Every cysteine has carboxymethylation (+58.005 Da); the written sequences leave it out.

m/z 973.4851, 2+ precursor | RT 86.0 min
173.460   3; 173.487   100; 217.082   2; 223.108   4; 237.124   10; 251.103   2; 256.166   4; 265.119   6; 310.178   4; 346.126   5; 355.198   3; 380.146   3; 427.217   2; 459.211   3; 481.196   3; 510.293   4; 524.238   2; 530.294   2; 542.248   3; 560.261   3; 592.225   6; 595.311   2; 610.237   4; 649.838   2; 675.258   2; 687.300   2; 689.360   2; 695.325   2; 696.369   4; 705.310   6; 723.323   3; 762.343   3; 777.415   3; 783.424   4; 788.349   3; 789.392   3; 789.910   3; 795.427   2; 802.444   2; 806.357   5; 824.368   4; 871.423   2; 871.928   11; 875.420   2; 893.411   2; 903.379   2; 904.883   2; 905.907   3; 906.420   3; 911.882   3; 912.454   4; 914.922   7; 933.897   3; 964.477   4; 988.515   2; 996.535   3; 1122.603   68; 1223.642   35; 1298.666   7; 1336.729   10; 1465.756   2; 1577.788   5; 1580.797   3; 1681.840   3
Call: TYTDELTPIESSVTVYK 99%
Modifications: none
Molecular formula: C87H136N18O32
Theoretical neutral mass: 1944.9568 Da
Mass error: -0.6 ppm
Bonds covered: 10 of 16
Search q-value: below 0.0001
Fragment assignments:
173.460   3 ?; 173.487   100 ?; 217.082   2 internal-TD; 223.108   4 ?; 237.124   10 a2; 251.103   2 ?; 256.166   4 ?; 265.119   6 b2; 310.178   4 y2; 346.126   5 internal-TDE; 355.198   3 ?; 380.146   3 internal-YTD; 427.217   2 internal-PIES; 459.211   3 internal-TDEL; 481.196   3 b4; 510.293   4 y4; 524.238   2 ?; 530.294   2 ?; 542.248   3 ?; 560.261   3 ?; 592.225   6 b5-H2O; 595.311   2 ?; 610.237   4 b5; 649.838   2 ?; 675.258   2 ?; 687.300   2 ?; 689.360   2 ?; 695.325   2 a6; 696.369   4 ?; 705.310   6 b6-H2O; 723.323   3 b6; 762.343   3 ?; 777.415   3 ?; 783.424   4 y7; 788.349   3 ?; 789.392   3 ?; 789.910   3 ?; 795.427   2 ?; 802.444   2 ?; 806.357   5 b7-H2O; 824.368   4 b7; 871.423   2 ?; 871.928   11 ?; 875.420   2 ?; 893.411   2 ?; 903.379   2 ?; 904.883   2 ?; 905.907   3 ?; 906.420   3 ?; 911.882   3 ?; 912.454   4 y8; 914.922   7 ?; 933.897   3 ?; 964.477   4 parent-H2O++; 988.515   2 ?; 996.535   3 ?; 1122.603   68 y10; 1223.642   35 y11; 1298.666   7 ?; 1336.729   10 y12; 1465.756   2 y13; 1577.788   5 ?; 1580.797   3 y14; 1681.840   3 y15

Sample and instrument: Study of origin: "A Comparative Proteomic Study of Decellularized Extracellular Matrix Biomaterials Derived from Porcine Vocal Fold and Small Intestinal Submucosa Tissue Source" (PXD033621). Species: Sus scrofa. The digest was prepared with trypsin. The peptides were measured on Orbitrap Fusion.